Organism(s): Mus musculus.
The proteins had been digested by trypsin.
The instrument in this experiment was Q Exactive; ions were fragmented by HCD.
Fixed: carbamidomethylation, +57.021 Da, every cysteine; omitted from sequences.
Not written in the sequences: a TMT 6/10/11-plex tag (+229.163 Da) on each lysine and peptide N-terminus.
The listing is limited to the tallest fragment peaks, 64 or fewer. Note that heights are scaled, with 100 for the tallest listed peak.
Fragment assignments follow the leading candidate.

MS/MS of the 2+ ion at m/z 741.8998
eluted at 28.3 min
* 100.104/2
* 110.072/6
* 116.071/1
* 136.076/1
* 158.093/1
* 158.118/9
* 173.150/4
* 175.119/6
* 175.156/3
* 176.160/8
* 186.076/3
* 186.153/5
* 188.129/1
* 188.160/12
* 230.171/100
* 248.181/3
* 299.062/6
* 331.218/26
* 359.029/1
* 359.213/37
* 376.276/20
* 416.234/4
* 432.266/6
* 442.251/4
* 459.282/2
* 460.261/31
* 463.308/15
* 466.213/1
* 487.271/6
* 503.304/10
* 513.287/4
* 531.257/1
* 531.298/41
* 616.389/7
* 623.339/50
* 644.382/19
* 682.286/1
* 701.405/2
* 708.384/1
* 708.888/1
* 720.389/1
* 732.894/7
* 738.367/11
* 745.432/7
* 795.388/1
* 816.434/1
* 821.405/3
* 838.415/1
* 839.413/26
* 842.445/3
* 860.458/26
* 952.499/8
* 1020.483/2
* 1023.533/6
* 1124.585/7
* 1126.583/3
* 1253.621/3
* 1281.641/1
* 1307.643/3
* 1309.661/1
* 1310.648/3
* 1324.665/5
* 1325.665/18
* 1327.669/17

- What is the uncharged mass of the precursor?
  It comes to 1481.785 Da, via (m/z − 1.00728) × 2.

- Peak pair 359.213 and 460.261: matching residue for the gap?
  Difference 101.048, in line with threonine (T) (residue mass 101.048).

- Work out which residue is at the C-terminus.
  K (lysine).

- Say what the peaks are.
  y1 +K (376.276); y2 +S (463.308); y3 +C (623.339); y4 +D (738.367); y5 +T (839.413); y6 +I (952.499); y7 +A (1023.533); y8 +T (1124.585); b1 +E (359.213); b2 +T (460.261); b3 +A (531.298); b4 +I (644.382); b5 +T (745.432); b6 +D (860.458); b7 +C (1020.483); y5-H2O (821.405); b2-H2O (442.251); b3-H2O (513.287); b6-H2O (842.445); a1 (331.218); a2 (432.266); a3 (503.304); a4 (616.389); parent-H2O^2+ (732.894); whole tag (230.171)

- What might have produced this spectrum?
  1. ETAITDCSK: 0.99

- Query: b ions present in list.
  b1, b2, b3, b4, b5, b6 and b7.